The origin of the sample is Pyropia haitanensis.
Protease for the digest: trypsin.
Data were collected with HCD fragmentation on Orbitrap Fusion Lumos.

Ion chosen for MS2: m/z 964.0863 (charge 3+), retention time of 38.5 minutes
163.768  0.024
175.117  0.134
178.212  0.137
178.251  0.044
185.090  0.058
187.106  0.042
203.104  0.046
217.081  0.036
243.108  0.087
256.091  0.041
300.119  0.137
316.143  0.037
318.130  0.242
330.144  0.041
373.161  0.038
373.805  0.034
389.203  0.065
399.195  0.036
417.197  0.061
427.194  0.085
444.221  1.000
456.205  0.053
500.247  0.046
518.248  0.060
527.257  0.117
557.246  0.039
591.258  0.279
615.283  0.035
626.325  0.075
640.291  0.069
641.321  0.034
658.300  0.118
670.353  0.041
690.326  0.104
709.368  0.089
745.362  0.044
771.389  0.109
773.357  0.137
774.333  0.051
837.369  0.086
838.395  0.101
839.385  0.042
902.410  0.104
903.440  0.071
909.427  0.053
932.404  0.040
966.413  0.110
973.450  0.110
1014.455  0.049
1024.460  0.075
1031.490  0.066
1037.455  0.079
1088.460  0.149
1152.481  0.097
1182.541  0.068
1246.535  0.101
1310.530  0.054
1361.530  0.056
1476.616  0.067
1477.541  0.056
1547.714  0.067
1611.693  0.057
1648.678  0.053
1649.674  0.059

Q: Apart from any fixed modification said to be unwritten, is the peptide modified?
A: Yes, it bears oxidation on M21 and oxidation on M23.

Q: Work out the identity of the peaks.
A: y_1 (175.117); y_4 (444.221); y_5 (591.258); y_6 (690.326); y_7 (837.369); y_8 (966.413); y_9 (1037.455); y_10 (1152.481); y_12 (1310.530); b_2 (203.104); b_3 (318.130); b_4 (417.197); b_5 (518.248); b_9 (903.440); b_10 (1031.490); y_3-NH3 (330.144); y_4-NH3 (427.194); y_5-CH4SO (527.257); y_6-CH4SO (626.325); y_8-CH4SO (902.410); y_9-CH4SO (973.450); y_12-CH4SO (1246.535); y_16-CH4SO (1648.678); b_2-H2O (185.090); b_3-H2O (300.119); b_4-H2O (399.195); b_6-H2O (557.246); b_7-H2O (658.300); b_8-H2O (771.389); b_10-NH3 (1014.455); a_4 (389.203); internal-TD (217.081); internal-NQ (243.108); y_16-CH4SO+i (1649.674)

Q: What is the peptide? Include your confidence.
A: {"TTDVTGTINQFTADDGTDAEM(+15.99)VM(+15.99)PGDR": 0.99}